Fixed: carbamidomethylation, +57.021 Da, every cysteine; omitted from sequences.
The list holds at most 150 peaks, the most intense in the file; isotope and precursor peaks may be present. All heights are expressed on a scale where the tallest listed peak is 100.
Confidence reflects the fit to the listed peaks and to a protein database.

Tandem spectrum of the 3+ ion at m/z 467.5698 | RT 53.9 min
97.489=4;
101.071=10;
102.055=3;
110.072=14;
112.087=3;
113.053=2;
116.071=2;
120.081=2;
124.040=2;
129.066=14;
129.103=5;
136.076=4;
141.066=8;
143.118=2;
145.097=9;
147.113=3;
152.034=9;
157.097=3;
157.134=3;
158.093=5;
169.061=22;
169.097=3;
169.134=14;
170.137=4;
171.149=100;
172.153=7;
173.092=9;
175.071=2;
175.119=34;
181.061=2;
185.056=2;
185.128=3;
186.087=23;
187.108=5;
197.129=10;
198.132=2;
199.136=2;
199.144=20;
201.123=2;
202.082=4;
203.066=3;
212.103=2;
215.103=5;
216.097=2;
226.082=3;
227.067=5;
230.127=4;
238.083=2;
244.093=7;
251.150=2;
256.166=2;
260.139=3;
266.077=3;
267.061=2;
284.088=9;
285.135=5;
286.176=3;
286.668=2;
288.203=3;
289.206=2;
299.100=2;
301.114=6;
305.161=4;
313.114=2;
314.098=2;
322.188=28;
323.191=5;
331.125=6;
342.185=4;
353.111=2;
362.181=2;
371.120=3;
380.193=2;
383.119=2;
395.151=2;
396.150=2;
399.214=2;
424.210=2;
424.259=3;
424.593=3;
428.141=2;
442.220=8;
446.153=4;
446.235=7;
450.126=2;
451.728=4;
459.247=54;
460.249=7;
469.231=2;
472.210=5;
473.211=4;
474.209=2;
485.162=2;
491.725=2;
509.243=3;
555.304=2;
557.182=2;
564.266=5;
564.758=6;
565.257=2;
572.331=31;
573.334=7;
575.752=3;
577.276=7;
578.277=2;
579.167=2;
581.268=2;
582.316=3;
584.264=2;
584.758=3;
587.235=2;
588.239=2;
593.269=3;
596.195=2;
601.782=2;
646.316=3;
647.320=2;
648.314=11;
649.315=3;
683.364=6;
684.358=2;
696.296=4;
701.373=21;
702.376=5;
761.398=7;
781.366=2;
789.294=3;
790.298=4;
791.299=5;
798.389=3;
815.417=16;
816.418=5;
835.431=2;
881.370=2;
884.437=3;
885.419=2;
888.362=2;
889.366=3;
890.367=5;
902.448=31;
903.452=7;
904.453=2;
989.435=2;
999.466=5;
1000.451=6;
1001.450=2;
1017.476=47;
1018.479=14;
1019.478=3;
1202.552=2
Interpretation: VVGQDSNEIHFR
Reliability: 99%
PTMs: none
Calculated mass: 1399.6844 Da
Explained intensity: 66%
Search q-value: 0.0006
Ion assignments:
175.119,y1
322.188,y2
459.247,y3
230.127,y3 2+
572.331,y4
286.668,y4 2+
701.373,y5
815.417,y6
902.448,y7
451.728,y7 2+
1017.476,y8
509.243,y8 2+
1202.552,y10
601.782,y10 2+
199.144,b2
256.166,b3
158.093,y1-NH3
305.161,y2-NH3
442.220,y3-NH3
555.304,y4-NH3
683.364,y5-H2O
342.185,y5-H2O 2+
798.389,y6-NH3
884.437,y7-H2O
885.419,y7-NH3
999.466,y8-H2O
1000.451,y8-NH3
564.266,y9-H2O 2+
564.758,y9-NH3 2+
593.269,y10-NH3 2+
171.149,a2
129.103,internal-VG-CO
157.097,internal-VG
175.071,internal-DS-CO
185.056,internal-DS-H2O
186.087,internal-GQ
202.082,internal-SN
203.066,internal-DS
216.097,internal-QD-CO
244.093,internal-QD
251.150,internal-IH
285.135,internal-HF
301.114,internal-GQD
313.114,internal-QDS-H2O
331.125,internal-QDS
362.181,internal-EIH-H2O
380.193,internal-EIH
446.153,internal-DSNE
101.071,Imm-Q
102.055,Imm-E
110.072,Imm-H
112.087,Imm-R-NH3
120.081,Imm-F
172.153,a2 M+1
323.191,y2 M+1
460.249,y3 M+1
565.257,y9-NH3 2+ M+1
573.334,y4 M+1
702.376,y5 M+1
816.418,y6 M+1
903.452,y7 M+1
904.453,y7 M+2
1001.450,y8-NH3 M+1
1018.479,y8 M+1
1019.478,y8 M+2

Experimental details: Sample details: organism: Pleuromamma xiphias; material: whole body (single copepod); setting: open ocean, subtropical Atlantic, plankton tow. The peptides come from proteins digested with trypsin. MS2 spectra: HCD, acquired on Q Exactive.